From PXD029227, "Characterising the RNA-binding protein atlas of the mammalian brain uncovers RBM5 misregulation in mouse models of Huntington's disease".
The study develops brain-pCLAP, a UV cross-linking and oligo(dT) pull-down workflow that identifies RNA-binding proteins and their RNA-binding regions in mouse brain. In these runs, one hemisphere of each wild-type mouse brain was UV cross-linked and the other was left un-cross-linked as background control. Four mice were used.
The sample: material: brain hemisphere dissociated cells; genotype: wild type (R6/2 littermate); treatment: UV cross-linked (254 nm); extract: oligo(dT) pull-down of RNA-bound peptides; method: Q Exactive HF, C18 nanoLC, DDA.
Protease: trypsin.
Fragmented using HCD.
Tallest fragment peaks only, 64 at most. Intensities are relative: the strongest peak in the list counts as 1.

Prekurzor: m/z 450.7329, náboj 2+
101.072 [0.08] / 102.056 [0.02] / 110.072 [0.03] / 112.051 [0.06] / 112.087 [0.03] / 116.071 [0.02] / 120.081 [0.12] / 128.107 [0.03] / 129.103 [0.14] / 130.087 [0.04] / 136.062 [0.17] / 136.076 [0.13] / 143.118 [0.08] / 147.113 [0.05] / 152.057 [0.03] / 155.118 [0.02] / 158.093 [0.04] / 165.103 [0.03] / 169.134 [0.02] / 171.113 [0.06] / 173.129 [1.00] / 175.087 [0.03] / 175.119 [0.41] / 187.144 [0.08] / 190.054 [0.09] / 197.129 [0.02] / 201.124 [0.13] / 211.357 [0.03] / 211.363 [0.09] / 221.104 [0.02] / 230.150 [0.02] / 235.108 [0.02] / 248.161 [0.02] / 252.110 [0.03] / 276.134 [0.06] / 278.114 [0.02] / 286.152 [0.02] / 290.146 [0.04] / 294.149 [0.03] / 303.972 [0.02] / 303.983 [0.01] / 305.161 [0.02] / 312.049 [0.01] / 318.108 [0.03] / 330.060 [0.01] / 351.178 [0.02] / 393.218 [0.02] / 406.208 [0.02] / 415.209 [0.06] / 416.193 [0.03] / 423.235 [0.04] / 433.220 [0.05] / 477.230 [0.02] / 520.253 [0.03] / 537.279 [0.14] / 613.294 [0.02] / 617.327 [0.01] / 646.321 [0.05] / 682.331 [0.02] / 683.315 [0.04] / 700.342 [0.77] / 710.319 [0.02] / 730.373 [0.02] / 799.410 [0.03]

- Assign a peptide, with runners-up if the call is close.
  TVYNTFR (0.99)

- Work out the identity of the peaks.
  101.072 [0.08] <unknown> / 102.056 [0.02] <unknown> / 110.072 [0.03] <unknown> / 112.051 [0.06] <unknown> / 112.087 [0.03] <R-NH3 immonium> / 116.071 [0.02] <unknown> / 120.081 [0.12] <F immonium> / 128.107 [0.03] <unknown> / 129.103 [0.14] <unknown> / 130.087 [0.04] <unknown> / 136.062 [0.17] <unknown> / 136.076 [0.13] <Y immonium> / 143.118 [0.08] <unknown> / 147.113 [0.05] <unknown> / 152.057 [0.03] <unknown> / 155.118 [0.02] <unknown> / 158.093 [0.04] <y1-NH3> / 165.103 [0.03] <unknown> / 169.134 [0.02] <unknown> / 171.113 [0.06] <unknown> / 173.129 [1.00] <a2> / 175.087 [0.03] <unknown> / 175.119 [0.41] <y1> / 187.144 [0.08] <unknown> / 190.054 [0.09] <unknown> / 197.129 [0.02] <unknown> / 201.124 [0.13] <b2> / 211.357 [0.03] <unknown> / 211.363 [0.09] <unknown> / 221.104 [0.02] <unknown> / 230.150 [0.02] <unknown> / 235.108 [0.02] <unknown> / 248.161 [0.02] <unknown> / 252.110 [0.03] <unknown> / 276.134 [0.06] <unknown> / 278.114 [0.02] <internal YN> / 286.152 [0.02] <unknown> / 290.146 [0.04] <unknown> / 294.149 [0.03] <unknown> / 303.972 [0.02] <unknown> / 303.983 [0.01] <unknown> / 305.161 [0.02] <y2-NH3> / 312.049 [0.01] <unknown> / 318.108 [0.03] <unknown> / 330.060 [0.01] <unknown> / 351.178 [0.02] <unknown> / 393.218 [0.02] <unknown> / 406.208 [0.02] <y3-NH3> / 415.209 [0.06] <unknown> / 416.193 [0.03] <unknown> / 423.235 [0.04] <y3> / 433.220 [0.05] <unknown> / 477.230 [0.02] <unknown> / 520.253 [0.03] <y4-NH3> / 537.279 [0.14] <y4> / 613.294 [0.02] <unknown> / 617.327 [0.01] <unknown> / 646.321 [0.05] <unknown> / 682.331 [0.02] <y5-H2O> / 683.315 [0.04] <y5-NH3> / 700.342 [0.77] <y5> / 710.319 [0.02] <unknown> / 730.373 [0.02] <unknown> / 799.410 [0.03] <y6>

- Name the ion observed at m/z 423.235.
  The annotation at m/z 423.235 is y3, which stands for the last 3 residues (TFR), charge 1+.

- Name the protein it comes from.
  RNA binding protein fox-1 homolog 1 (Rbfox1, Q9JJ43), residues 277 to 283.